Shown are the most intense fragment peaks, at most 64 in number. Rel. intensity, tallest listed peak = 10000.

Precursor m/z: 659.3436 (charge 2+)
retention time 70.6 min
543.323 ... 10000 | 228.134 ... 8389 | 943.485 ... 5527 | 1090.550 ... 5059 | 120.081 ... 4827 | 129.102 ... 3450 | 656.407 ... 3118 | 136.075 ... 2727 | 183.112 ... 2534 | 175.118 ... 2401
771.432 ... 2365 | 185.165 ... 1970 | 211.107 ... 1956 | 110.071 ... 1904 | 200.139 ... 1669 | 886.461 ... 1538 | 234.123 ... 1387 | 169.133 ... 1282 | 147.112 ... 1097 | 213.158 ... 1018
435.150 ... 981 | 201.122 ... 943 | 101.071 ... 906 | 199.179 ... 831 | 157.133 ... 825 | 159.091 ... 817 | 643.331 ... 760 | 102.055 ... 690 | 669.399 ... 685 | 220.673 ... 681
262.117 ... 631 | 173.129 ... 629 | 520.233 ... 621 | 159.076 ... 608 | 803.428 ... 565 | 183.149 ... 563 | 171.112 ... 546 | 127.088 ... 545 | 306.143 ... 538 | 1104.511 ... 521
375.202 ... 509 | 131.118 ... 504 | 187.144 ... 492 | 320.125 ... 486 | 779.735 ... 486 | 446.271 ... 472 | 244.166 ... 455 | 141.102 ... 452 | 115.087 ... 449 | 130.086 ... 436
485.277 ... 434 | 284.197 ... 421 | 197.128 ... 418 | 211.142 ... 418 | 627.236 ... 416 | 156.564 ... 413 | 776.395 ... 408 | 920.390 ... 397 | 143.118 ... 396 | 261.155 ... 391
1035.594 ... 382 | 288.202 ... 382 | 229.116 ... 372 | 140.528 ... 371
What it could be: {"LNFGDDIPSALR": 0.99}
Modifications: none; Elemental formula: C58H92N16O19; Theoretical neutral mass: 1316.6725 Da; Mass error: +0.1 ppm; Matched intensity: 62%; Backbone bonds with an ion: 9 of 11; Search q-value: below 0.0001; Order not fixed by the main ion series: L1-N2, S9-A10
Peak identities: 543.323 y5, 228.134 b2, 943.485 y9, 1090.550 y10, 120.081 immonium F, 656.407 y6, 175.118 y1, 771.432 y7, 211.107 b2-17, 200.139 a2, 886.461 y8, 234.123 int NF-28, 435.150 int FGDD, 201.122 int DI-28, 262.117 int NF, 159.076 int SA, 183.149 int IP-28, 375.202 b3, 320.125 int FGD, 446.271 y4, 211.142 int IP, 288.202 y2, 229.116 int DI

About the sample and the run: The sample under study is from Homo sapiens. Conditions of this sample: strain: HEK293; material: cell lysate; extract: GFP-Trap affinity pull-down. The proteins had been digested by trypsin. MS instrument: Q Exactive HF-X | fragmentation: HCD.